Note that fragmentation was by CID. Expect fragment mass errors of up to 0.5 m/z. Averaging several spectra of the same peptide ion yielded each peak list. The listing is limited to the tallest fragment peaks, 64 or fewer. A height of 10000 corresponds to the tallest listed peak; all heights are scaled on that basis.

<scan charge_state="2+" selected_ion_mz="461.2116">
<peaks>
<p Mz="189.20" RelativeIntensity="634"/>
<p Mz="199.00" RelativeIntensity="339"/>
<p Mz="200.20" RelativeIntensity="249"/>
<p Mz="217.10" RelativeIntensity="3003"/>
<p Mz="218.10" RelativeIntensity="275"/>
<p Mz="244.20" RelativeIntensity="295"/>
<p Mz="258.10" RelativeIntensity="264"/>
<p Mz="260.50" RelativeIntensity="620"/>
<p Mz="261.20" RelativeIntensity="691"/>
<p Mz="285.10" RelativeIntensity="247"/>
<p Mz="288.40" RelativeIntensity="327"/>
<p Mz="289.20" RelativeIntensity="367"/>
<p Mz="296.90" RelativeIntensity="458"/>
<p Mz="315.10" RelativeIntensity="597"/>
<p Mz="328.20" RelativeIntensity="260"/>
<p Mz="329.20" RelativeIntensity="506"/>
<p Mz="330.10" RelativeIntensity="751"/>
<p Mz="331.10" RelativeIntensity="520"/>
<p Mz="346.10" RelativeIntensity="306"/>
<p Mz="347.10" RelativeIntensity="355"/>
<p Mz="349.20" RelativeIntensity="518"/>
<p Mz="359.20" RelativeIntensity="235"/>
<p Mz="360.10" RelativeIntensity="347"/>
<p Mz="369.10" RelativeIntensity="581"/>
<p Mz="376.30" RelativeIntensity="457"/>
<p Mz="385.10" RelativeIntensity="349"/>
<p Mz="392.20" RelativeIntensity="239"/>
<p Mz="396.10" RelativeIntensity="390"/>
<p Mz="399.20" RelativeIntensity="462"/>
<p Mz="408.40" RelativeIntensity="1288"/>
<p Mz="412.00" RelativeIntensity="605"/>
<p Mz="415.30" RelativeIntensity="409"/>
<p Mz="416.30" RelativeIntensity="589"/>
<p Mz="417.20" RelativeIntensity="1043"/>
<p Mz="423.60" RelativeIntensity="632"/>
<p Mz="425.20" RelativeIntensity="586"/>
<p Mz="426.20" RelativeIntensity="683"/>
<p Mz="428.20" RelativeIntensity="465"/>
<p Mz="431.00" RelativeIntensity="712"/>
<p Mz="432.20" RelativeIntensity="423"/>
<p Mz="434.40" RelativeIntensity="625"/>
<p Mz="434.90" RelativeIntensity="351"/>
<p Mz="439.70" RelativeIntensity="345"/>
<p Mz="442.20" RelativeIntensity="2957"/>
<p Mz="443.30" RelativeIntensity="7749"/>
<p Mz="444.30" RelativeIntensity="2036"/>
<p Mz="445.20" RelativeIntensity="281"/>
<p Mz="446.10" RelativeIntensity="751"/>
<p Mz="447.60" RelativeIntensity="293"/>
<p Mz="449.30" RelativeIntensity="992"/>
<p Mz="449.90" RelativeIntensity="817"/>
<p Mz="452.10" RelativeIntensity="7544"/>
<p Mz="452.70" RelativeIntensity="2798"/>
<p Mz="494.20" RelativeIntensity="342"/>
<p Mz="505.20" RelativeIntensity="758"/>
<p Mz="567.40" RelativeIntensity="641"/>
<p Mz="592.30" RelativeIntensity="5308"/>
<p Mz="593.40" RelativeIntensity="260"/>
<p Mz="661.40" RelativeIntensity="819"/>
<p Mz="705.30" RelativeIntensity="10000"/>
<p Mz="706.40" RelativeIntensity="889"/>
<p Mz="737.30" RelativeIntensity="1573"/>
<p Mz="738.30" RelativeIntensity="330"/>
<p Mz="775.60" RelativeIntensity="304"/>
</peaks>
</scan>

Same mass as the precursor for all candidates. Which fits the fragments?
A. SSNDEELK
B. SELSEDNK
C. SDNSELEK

Choose B, SELSEDNK. b and y ions that find a matching peak: 4 for A, 11 for B and 3 for C.

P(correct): 0.99
Fragment matches: 199.00 b2-H2O | 217.10 b2 | 261.20 y2 | 330.10 b3 | 359.20 y3-NH3 | 376.30 y3 | 399.20 b4-H2O | 417.20 b4 | 452.10 p-H2O++ | 505.20 y4 | 592.30 y5 | 593.40 y5 isotope | 661.40 b6 | 705.30 y6 | 706.40 y6 isotope